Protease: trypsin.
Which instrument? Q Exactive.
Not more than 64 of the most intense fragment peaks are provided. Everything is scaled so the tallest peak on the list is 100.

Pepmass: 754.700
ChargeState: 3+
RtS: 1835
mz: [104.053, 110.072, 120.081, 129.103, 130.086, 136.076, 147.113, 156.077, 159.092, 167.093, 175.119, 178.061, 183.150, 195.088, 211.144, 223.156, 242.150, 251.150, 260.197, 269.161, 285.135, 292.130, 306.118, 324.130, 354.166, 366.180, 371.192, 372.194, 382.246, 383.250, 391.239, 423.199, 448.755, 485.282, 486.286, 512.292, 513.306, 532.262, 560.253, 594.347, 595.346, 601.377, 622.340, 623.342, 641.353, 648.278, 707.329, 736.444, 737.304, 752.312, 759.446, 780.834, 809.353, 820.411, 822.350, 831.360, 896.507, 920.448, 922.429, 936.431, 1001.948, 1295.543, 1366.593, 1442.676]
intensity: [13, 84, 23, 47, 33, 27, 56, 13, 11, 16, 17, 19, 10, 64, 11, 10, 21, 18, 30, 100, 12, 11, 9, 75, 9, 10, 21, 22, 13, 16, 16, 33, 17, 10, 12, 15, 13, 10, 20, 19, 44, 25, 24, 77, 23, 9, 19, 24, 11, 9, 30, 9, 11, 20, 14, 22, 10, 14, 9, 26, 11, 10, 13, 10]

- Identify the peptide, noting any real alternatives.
  GHEVHFIC[Propionamide]ADDAHGTPIMLK (very high)

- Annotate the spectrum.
  104.05 [immonium M]; 110.07 [immonium H]; 120.08 [immonium F]; 129.10 [y1-H2O]; 130.09 [y1-NH3]; 147.11 [y1]; 167.09 [a2]; 183.15 [internal PI-CO]; 195.09 [b2]; 211.14 [internal PI]; 260.20 [y2]; 285.14 [internal HF]; 306.12 [b3-H2O]; 324.13 [b3]; 354.17 [b6++]; 366.18 [internal HEV]; 391.24 [y3]; 423.20 [b4]; 448.76 [y8++]; 532.26 [a5]; 560.25 [b5]; 601.38 [y5]; 648.28 [b11++]; 707.33 [b6]; 759.45 [y7]; 780.83 [b14++]; 820.41 [b7]; 822.35 [b15-H2O++]; 831.36 [b15++]; 896.51 [y8]; 920.45 [y16++]; 936.43 [b17++]; 1001.95 [b18++]; 1295.54 [b11]; 1366.59 [b12]; 1442.68 [y13]

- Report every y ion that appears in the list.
  y1, y2, y3, y5, y7, y8, y13 and y16.

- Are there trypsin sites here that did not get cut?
  Zero missed sites.